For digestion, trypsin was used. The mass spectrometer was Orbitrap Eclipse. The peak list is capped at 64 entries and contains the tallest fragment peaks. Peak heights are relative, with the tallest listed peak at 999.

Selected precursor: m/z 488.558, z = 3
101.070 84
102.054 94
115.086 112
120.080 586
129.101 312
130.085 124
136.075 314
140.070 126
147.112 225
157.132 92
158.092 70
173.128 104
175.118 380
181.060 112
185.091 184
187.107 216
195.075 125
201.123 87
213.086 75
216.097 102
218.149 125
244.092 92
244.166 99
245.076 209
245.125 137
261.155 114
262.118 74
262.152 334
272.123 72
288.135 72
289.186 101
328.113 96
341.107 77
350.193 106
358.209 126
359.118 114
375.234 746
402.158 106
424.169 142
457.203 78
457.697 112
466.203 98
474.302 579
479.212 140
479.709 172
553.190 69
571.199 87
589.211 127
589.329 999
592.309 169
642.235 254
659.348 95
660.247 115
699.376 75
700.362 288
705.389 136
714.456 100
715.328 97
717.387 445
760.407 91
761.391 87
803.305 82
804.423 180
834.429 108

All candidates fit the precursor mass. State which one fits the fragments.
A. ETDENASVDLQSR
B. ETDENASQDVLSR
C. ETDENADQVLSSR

Choice B, ETDENASQDVLSR.

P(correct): 99%
Labelled peaks:
  101.070 Imm-Q
  102.054 a1
  158.092 y1-17
  173.128 LS-28 internal
  175.118 y1
  201.123 LS internal
  213.086 b2-18
  216.097 SQ internal
  244.092 EN internal
  245.076 DE internal
  245.125 y2-17
  262.152 y2
  328.113 b3-18
  341.107 DEN-18 internal
  350.193 y6-18(2+)
  358.209 y3-17
  359.118 DEN internal
  375.234 y3
  402.158 ENAS internal
  474.302 y4
  571.199 b5-18
  589.211 b5
  589.329 y5
  642.235 b6-18
  660.247 b6
  699.376 y6-18
  700.362 y6-17
  717.387 y6
  804.423 y7